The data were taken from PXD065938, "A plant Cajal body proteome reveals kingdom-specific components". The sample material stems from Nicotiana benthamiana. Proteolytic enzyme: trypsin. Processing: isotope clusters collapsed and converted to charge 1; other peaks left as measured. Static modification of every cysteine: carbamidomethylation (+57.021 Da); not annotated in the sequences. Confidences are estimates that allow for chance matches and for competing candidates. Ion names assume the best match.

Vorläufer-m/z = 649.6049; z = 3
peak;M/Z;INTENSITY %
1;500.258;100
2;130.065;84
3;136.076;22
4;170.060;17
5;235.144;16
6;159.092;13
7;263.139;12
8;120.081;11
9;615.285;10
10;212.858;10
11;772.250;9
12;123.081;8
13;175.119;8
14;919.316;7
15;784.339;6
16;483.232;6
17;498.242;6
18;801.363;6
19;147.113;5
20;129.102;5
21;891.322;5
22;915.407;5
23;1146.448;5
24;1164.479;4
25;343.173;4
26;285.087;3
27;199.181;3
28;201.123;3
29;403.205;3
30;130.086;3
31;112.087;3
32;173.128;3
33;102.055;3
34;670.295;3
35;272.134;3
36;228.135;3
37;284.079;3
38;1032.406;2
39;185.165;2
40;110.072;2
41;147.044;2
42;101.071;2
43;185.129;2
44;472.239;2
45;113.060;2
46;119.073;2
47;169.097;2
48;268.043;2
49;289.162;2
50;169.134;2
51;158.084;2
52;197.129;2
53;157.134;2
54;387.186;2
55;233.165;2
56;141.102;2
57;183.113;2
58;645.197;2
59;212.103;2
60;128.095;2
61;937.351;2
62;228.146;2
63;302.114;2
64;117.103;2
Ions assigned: y1 175.119; y2 289.162; y3 403.205; y4 500.258; y5 615.285; y6 801.363; y7 915.407; b2 263.139; b6 772.250; b7 919.316; b8 1032.406; b9 1146.448; y2-NH3 272.134; y4-NH3 483.232; y6-NH3 784.339; a2 235.144; a7 891.322; internal PN 212.103; internal LN 228.135; internal WD 302.114; Imm-Q 101.071; Imm-R-NH3 112.087; Imm-F 120.081; Imm-Y 136.076; Imm-W 159.092
Peptide matches:
* VYVNDQFLNWDPNNR, carrying an iron(III) ion in place of three protons (+52.911 Da) at an undetermined site, probability 0.90